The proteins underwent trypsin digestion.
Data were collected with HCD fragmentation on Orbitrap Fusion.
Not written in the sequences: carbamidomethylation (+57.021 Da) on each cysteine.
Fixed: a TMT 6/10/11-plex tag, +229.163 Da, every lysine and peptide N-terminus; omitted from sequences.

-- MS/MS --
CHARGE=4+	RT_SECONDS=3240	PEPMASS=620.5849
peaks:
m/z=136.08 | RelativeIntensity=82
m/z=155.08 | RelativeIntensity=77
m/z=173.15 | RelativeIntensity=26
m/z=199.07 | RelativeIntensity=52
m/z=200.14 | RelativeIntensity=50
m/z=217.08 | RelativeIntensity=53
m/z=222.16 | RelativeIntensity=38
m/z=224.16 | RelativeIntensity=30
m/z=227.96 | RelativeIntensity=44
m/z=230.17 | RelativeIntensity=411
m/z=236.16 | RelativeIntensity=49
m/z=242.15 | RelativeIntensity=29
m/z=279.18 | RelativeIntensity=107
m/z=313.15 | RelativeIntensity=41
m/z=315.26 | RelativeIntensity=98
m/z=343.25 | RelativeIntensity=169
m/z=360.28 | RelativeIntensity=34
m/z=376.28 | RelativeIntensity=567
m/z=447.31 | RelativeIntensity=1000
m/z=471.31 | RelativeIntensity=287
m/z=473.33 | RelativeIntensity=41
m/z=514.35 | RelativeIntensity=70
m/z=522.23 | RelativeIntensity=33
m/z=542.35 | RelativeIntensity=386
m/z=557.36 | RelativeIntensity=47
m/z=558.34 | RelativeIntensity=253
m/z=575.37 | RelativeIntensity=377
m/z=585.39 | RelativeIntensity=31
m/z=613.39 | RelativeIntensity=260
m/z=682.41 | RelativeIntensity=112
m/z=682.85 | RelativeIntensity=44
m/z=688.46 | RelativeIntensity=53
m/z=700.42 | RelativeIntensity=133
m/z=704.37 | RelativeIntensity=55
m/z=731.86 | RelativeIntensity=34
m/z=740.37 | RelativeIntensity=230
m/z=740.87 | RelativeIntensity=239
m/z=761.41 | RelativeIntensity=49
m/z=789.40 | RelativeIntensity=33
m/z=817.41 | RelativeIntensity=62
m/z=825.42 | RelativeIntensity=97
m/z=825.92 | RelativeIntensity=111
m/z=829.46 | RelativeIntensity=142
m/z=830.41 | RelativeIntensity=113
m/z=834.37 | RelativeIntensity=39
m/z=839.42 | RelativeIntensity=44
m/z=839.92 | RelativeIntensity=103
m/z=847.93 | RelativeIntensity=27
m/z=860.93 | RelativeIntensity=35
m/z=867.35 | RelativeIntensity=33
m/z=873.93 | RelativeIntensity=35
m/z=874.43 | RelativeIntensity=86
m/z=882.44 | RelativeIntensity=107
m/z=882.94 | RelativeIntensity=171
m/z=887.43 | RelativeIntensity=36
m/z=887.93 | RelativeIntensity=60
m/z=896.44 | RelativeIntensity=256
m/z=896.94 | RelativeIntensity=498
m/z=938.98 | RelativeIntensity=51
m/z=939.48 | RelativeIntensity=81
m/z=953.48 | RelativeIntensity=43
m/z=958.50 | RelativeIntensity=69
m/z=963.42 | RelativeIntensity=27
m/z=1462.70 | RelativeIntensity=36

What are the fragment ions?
[(376.28, "y1"), (447.31, "y2"), (224.16, "y2²⁺"), (575.37, "y3"), (688.46, "y4"), (761.41, "y11²⁺"), (343.25, "b1"), (471.31, "b2"), (542.35, "b3"), (613.39, "b4"), (700.42, "b5"), (829.46, "b6"), (958.50, "b7"), (682.85, "b10²⁺"), (740.37, "b11²⁺"), (839.42, "b13²⁺"), (896.44, "b14²⁺"), (557.36, "y3-H2O"), (558.34, "y3-NH3"), (682.41, "b5-H2O"), (1462.70, "b11-NH3"), (830.41, "b13-H2O²⁺"), (887.43, "b14-H2O²⁺"), (887.93, "b14-NH3²⁺"), (315.26, "a1"), (514.35, "a3"), (585.39, "a4"), (199.07, "int SE-H2O"), (217.08, "int SE"), (242.15, "int LQ"), (313.15, "int PTN"), (522.23, "int SYRD"), (136.08, "imm(Y)"), (230.17, "tag ion"), (740.87, "b11²⁺ iso1"), (896.94, "b14²⁺ iso1")]

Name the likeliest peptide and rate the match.
LQAASEESYRDPTNLQAK (99%)

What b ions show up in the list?
b1, b2, b3, b4, b5, b6, b7, b10, b11, b13 and b14.